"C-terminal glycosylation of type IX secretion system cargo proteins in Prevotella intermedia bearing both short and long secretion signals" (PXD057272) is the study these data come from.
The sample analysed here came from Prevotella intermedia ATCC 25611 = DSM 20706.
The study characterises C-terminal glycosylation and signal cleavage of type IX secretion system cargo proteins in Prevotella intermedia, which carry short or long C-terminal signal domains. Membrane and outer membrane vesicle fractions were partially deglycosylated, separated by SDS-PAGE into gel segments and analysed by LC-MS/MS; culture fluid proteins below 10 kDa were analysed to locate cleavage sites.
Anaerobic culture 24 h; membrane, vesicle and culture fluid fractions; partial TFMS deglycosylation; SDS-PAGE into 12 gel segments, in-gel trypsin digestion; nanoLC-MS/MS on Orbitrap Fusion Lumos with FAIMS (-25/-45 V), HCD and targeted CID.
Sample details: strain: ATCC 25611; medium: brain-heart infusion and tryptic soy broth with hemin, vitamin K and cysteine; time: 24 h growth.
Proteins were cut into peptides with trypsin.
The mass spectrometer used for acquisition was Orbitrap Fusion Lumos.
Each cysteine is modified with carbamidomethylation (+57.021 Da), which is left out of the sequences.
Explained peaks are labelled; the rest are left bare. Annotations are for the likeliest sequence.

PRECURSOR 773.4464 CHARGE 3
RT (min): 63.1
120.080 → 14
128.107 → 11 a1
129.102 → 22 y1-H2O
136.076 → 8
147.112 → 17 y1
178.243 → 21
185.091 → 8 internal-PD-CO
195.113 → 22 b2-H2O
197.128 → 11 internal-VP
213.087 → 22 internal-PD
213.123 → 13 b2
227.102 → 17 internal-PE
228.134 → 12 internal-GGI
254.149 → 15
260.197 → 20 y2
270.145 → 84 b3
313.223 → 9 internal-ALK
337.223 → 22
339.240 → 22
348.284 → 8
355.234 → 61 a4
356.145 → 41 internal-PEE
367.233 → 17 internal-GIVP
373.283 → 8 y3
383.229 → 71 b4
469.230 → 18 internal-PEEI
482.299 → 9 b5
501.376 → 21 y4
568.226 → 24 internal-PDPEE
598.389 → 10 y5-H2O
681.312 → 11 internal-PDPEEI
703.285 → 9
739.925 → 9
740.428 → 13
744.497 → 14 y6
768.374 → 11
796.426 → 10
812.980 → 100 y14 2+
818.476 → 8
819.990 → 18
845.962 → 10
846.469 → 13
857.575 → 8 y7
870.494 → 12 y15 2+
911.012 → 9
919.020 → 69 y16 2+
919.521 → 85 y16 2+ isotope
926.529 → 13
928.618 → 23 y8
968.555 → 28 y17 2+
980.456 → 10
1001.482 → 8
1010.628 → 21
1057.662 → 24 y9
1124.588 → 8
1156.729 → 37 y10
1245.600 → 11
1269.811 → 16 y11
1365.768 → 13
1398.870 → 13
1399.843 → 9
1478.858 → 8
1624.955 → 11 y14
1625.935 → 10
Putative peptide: (ac)-LGGIVPDPEEIVEALKDKLIK (good, 85%)
Formula: C106H180N24O33; Theoretical neutral mass: 2317.3145 Da; Precursor mass error: +1.3 ppm; Share of listed intensity explained: 74%; Cleavages seen: 16 of 20; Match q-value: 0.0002; Observed mass: 2317.317 Da; Order not fixed by the main ion series: L1-G2, P8-E10, K16-D17